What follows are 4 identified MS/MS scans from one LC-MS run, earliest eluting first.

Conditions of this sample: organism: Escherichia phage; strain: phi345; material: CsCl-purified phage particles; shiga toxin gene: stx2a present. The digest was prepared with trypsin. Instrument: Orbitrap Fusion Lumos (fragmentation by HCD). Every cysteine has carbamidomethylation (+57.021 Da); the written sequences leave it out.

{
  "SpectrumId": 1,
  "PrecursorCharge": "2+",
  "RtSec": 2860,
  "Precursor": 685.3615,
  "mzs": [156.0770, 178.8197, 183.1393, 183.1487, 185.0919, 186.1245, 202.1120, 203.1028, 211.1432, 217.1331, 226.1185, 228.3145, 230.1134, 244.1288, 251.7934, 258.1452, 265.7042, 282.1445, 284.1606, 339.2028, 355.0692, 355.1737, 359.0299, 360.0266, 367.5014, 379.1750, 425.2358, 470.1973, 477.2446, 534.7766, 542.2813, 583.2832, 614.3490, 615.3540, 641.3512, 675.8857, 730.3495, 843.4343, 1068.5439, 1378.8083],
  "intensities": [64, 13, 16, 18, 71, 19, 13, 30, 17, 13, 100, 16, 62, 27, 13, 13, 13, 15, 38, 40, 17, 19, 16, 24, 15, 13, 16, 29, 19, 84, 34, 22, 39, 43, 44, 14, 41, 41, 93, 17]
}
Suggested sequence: TTVPQIFIDAQH
Certainty: almost certain
Mods: none | Theoretical neutral mass: 1368.7038 Da | Precursor neutral mass: 1368.708 Da
Annotated peaks:
156.0770  y1+
185.0919  b2-H2O+
203.1028  b2+
226.1185  internal PQ
284.1606  b3-H2O+
339.2028  internal PQI
355.1737  y3+
470.1973  y4+
477.2446  y8-H2O++
534.7766  y9++
583.2832  y5+
730.3495  y6+
843.4343  y7+
1068.5439  y9+

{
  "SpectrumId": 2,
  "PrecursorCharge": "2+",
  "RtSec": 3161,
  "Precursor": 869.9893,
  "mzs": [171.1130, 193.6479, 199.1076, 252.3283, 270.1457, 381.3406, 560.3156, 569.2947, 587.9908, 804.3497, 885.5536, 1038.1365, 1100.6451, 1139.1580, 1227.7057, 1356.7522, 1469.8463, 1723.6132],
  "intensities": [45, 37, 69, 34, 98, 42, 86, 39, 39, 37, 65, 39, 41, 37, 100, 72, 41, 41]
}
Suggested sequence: TPALEGADVVLISAGVAR
Certainty: highly likely
Mods: none | Theoretical neutral mass: 1737.9625 Da | Precursor neutral mass: 1737.964 Da
Annotated peaks:
171.1130  a2+
199.1076  b2+
270.1457  b3+
560.3156  y6+
569.2947  b6+
885.5536  y9+
1227.7057  y13+
1356.7522  y14+
1469.8463  y15+

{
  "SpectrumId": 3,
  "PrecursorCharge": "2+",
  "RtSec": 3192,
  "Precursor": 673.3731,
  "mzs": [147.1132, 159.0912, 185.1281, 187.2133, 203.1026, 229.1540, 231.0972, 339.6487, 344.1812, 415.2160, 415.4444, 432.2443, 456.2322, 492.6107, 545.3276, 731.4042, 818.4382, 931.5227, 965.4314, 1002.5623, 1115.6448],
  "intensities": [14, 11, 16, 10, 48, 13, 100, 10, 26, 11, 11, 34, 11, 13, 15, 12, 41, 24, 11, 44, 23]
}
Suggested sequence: TEIAISWIN[Deamidated]GLK
Certainty: highly likely
Mods: deamidation on N9 | Theoretical neutral mass: 1344.7289 Da | Precursor neutral mass: 1344.732 Da
Annotated peaks:
147.1132  y1+
159.0912  imm. W
185.1281  internal IA
203.1026  a2+
231.0972  b2+
344.1812  b3+
415.2160  b4+
432.2443  y4+
545.3276  y5+
731.4042  y6+
818.4382  y7+
931.5227  y8+
1002.5623  y9+
1115.6448  y10+

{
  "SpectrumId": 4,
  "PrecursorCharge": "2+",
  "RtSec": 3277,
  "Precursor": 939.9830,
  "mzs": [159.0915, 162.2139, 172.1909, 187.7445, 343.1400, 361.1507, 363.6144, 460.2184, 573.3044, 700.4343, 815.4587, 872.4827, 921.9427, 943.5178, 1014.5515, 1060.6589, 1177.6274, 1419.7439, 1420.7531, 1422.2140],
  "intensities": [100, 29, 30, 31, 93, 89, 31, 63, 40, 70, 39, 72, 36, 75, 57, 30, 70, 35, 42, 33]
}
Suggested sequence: SSWVLEYAAGN[Deamidated]GAALLQK
Certainty: almost certain
Mods: deamidation on N11 | Theoretical neutral mass: 1877.9523 Da | Precursor neutral mass: 1877.951 Da
Annotated peaks:
159.0915  imm. W
343.1400  b3-H2O+
361.1507  b3+
460.2184  b4+
573.3044  b5+
700.4343  y7+
815.4587  y8+
872.4827  y9+
943.5178  y10+
1014.5515  y11+
1177.6274  y12+
1419.7439  y14+
1420.7531  y14+ iso1